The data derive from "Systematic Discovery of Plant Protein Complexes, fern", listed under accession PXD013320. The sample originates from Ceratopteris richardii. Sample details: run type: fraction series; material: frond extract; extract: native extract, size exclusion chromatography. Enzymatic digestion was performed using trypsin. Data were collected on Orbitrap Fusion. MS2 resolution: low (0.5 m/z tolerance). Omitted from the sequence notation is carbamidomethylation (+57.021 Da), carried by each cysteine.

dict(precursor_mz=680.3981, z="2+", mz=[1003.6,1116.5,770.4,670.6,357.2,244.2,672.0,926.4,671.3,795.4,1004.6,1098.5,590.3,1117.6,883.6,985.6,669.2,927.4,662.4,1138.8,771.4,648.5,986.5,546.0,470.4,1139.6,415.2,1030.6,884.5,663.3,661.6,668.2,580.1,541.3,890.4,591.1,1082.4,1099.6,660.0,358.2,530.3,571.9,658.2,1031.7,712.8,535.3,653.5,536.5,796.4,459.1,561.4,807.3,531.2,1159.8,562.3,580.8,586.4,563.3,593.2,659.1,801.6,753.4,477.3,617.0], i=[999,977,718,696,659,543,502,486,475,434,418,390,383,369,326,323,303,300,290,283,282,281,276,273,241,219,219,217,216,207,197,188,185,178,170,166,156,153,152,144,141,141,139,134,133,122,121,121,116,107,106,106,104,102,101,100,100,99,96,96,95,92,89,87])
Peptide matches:
#1 LSEFITQAILPK, probability 0.99
Mods: none
Calculated monoisotopic mass: 1358.7810 Da
From protein: glutathione transferase (KP509_30G006900, A0A8T2QZS6)
Location: 215-226
Measured neutral mass: 1358.782 Da
Stretches of unproven order: L1-S2, P11-K12
Labelled peaks: {"244.2": "y2", "357.2": "y3", "358.2": "y3 M+1", "459.1": "b4-H2O", "470.4": "y4", "477.3": "b4", "541.3": "y5", "590.3": "b5", "591.1": "b5 M+1", "669.2": "y6", "671.3": "precursor-H2O(2+)", "753.4": "y7-NH3", "770.4": "y7", "771.4": "y7 M+1", "883.6": "y8", "884.5": "y8 M+1", "890.4": "b8", "985.6": "b9-H2O", "1003.6": "b9", "1004.6": "b9 M+1", "1030.6": "y9", "1031.7": "y9 M+1", "1116.5": "b10", "1117.6": "b10 M+1", "1159.8": "y10"}